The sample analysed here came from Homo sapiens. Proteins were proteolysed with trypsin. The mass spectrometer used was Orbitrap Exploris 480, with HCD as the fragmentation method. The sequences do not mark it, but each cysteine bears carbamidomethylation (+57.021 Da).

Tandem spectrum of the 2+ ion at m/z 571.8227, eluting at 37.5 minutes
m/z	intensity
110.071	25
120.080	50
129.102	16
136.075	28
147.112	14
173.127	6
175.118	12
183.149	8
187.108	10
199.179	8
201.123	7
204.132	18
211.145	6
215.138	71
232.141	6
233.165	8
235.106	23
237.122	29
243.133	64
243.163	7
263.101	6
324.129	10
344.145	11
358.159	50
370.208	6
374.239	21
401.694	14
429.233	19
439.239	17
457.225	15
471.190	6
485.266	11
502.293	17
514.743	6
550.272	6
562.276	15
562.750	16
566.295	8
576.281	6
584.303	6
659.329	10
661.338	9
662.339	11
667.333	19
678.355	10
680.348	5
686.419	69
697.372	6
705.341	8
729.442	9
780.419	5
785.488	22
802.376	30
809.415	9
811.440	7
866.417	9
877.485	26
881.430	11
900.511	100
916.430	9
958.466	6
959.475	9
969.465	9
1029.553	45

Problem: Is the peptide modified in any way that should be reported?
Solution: No, there is none to report.

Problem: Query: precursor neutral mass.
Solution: M = (m/z − 1.00728) × 2 = 1141.631 Da.

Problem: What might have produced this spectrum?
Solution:
#1 IEDVIAQGIGK	very high, 99%

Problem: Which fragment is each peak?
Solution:
| m/z | ion |
|---|---|
| 147.112 | y1 |
| 204.132 | y2 |
| 374.239 | y4 |
| 502.293 | y5 |
| 686.419 | y7 |
| 785.488 | y8 |
| 900.511 | y9 |
| 1029.553 | y10 |
| 243.133 | b2 |
| 358.159 | b3 |
| 457.225 | b4 |
| 129.102 | y1-H2O |
| 187.108 | y2-NH3 |
| 485.266 | y5-NH3 |
| 809.415 | b8-NH3 |
| 215.138 | a2 |
| 429.233 | a4 |
| 344.145 | internal EDV |
| 370.208 | internal IAQG |

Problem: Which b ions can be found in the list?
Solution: b2, b3 and b4.

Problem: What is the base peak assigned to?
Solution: Assignment for m/z 900.511: y9, i.e. the last 9 residues (DVIAQGIGK), charge 1+.